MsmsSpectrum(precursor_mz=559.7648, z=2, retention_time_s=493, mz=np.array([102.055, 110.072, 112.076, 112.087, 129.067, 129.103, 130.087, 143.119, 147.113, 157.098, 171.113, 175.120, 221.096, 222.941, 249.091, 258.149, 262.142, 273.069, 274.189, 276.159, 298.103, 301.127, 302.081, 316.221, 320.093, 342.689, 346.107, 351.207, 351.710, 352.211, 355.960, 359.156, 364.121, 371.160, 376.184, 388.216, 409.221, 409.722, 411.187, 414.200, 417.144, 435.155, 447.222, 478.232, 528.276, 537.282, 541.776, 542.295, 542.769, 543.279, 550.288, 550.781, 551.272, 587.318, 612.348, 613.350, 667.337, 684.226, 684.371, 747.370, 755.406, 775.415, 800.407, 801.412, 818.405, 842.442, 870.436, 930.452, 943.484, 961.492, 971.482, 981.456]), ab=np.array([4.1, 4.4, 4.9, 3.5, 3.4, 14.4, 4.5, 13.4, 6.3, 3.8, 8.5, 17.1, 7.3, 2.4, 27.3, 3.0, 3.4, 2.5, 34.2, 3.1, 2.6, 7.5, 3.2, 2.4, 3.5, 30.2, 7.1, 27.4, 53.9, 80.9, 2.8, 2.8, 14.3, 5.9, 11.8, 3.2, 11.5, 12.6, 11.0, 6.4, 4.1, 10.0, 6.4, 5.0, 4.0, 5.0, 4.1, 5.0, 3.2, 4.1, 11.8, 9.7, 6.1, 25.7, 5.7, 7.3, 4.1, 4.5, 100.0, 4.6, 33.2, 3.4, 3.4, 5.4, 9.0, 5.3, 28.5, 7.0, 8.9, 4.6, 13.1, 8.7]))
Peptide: M[Oxidation]TDAPPTDVR
Posterior probability: 99%
Mods: oxidation on M1
Theoretical neutral mass: 1117.5074 Da
Cleavages seen: 7 of 9
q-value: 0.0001
Observed mass: 1117.515 Da
Matched peaks: 112.087 imm R-NH3, 175.120 y(1), 221.096 a(2), 249.091 b(2), 274.189 y(2), 342.689 y(6)++, 346.107 b(3)-H2O, 364.121 b(3), 371.160 b(4)-CH4SO, 411.187 PPTD internal, 417.144 b(4)-H2O, 435.155 b(4), 587.318 y(5), 684.371 y(6), 755.406 y(7), 870.436 y(8), 971.482 y(9)

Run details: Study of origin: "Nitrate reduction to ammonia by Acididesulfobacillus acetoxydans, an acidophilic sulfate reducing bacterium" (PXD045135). Taxon: Acididesulfobacillus acetoxydans. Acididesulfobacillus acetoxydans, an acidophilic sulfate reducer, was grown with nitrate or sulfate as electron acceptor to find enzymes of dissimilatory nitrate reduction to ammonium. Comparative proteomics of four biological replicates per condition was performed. Sample conditions: strain: DSM 29876; material: cells; medium: anoxic basal medium with glycerol and yeast extract; time: mid-exponential phase; treatment: sulfate as electron acceptor (20 mM sulfate). The digest was prepared with trypsin. MS instrument: Orbitrap Exploris 480 | fragmentation: HCD.